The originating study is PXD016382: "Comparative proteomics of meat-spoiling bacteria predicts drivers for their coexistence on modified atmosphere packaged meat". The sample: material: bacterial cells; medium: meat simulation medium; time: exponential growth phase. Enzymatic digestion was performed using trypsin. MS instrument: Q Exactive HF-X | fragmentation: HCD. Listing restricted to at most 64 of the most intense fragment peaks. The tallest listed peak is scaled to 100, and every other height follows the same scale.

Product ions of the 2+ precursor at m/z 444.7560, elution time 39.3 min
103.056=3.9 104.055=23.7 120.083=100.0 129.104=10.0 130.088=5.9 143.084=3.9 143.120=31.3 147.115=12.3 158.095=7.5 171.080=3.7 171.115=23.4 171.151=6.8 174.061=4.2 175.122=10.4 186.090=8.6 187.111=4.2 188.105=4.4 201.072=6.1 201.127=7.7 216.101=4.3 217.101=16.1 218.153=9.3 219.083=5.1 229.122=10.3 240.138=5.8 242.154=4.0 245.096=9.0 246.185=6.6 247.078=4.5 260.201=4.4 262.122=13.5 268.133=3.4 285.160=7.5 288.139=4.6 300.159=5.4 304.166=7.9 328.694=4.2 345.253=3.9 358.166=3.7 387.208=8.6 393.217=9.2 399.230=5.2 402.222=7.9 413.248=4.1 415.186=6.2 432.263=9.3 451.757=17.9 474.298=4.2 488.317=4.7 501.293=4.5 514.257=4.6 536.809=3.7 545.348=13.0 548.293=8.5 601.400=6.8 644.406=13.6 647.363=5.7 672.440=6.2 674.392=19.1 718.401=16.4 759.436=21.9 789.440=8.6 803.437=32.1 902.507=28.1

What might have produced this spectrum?
VAAVEMIR - fairly high, 90%

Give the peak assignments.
{"a_2": 143.120, "Imm-M": 104.055, "b_2": 171.115, "y_6": 718.401, "y_1": 175.122, "y_7": 789.440, "y_4": 548.293, "y_3-NH3": 402.222, "y_1-NH3": 158.095, "y_5": 647.363, "internal AVE": 300.159, "b_3": 242.154}
Further peaks fit a co-eluting peptide: FNAVVEEIKER, charge 3, m/z 445.25; its peaks: b_2 262.122, y_2 304.166, y_3 432.263, y_4 545.348, y_5 674.392, y_6 803.437, y_7 902.507